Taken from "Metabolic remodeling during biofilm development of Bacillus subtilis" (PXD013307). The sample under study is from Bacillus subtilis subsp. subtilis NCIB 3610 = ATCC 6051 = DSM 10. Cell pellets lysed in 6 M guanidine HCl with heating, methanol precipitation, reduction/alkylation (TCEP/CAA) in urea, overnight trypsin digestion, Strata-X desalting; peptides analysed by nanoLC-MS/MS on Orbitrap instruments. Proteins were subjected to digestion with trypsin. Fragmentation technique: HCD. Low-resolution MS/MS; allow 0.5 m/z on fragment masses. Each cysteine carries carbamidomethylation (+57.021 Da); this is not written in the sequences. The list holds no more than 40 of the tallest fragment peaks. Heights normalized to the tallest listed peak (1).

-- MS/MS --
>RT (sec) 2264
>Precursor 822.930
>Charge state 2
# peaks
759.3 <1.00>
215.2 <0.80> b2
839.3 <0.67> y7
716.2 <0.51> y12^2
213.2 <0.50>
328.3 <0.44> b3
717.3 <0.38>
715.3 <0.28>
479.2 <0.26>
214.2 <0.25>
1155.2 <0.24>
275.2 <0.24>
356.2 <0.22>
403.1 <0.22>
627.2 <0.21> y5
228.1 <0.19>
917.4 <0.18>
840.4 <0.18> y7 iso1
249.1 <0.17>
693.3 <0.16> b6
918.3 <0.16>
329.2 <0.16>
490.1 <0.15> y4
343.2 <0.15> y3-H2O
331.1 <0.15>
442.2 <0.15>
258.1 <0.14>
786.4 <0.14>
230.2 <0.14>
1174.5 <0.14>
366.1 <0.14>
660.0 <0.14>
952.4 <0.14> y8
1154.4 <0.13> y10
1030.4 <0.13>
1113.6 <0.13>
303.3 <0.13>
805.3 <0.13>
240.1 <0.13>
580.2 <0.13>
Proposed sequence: TLLYSDIPDHETLK 0.99
Chemical formula: C74H117N17O25
Theoretical neutral mass: 1643.8407 Da
Share of listed intensity explained: 36%
Bonds covered: 7 of 13
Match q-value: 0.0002
Protein: Replication restart protein PriA (priA, P94461)
Residues: 137-150
Protein's organism: Bacillus subtilis
Measured neutral mass: 1643.845 Da